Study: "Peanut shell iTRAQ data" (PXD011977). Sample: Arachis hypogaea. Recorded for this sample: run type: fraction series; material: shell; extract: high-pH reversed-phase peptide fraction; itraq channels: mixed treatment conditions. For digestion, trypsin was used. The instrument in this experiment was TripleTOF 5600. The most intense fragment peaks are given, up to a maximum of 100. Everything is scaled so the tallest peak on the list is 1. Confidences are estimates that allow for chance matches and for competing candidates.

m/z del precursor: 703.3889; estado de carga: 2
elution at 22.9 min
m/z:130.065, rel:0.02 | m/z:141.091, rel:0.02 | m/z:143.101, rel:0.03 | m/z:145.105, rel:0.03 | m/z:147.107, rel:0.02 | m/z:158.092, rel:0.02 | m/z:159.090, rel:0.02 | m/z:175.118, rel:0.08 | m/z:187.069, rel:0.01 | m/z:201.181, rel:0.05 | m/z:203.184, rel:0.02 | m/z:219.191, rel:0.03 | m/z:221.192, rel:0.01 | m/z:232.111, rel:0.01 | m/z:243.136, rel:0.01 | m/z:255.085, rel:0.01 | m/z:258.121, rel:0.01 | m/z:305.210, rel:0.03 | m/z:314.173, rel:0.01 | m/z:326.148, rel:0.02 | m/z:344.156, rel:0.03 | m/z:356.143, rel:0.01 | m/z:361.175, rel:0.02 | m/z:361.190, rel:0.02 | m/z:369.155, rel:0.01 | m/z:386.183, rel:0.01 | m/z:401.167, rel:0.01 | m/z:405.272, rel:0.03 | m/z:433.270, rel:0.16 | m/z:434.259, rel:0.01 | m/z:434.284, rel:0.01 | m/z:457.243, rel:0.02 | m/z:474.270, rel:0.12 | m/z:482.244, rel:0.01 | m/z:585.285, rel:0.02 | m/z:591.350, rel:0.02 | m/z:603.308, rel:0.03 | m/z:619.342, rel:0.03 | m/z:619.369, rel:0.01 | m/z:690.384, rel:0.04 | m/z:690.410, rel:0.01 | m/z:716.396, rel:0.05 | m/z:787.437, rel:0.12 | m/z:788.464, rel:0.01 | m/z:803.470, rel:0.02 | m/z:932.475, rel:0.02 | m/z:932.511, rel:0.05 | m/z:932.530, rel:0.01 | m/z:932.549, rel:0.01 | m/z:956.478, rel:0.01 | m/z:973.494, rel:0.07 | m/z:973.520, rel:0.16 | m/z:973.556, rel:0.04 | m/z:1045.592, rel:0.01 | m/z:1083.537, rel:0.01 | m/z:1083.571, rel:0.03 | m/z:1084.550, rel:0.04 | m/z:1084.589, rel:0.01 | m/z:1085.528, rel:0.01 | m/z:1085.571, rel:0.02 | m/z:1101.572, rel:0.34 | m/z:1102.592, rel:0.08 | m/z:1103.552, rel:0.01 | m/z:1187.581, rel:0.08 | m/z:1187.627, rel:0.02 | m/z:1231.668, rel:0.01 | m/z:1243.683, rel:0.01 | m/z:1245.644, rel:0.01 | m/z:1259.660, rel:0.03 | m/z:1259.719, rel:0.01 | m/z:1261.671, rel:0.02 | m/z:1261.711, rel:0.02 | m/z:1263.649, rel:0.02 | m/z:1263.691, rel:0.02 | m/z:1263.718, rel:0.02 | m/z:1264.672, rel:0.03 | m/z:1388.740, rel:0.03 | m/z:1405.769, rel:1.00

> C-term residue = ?
Arginine (R).

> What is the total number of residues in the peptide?
Number of residues: 9.

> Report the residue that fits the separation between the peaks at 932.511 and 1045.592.
Taking the difference yields 113.081, in agreement with leucine or isoleucine (L/I), residue mass 113.084.

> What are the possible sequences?
(itraq8)-QWALEIGER
Reliability: 0.99
Alternatives: none

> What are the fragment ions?
y1-NH3 158.092, W immonium 159.090, y1 175.118, tag ion 305.210, internal-ALE 314.173, y3-NH3 344.156, a1 405.272, b1 433.270, y4-NH3 457.243, y4 474.270, a2 591.350, y5 603.308, b2 619.342, b3 690.384, y6 716.396, y7 787.437, b4 803.470, b5 932.511, y8-NH3 956.478, y8 973.520, b6 1045.592, b7-H2O 1084.589, b8 1231.668, precursor 1405.769

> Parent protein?
Uncharacterized protein (Ahy_A05g023187, A0A445D2J9), residues 202 to 210; number of other genes with the same peptide: 1.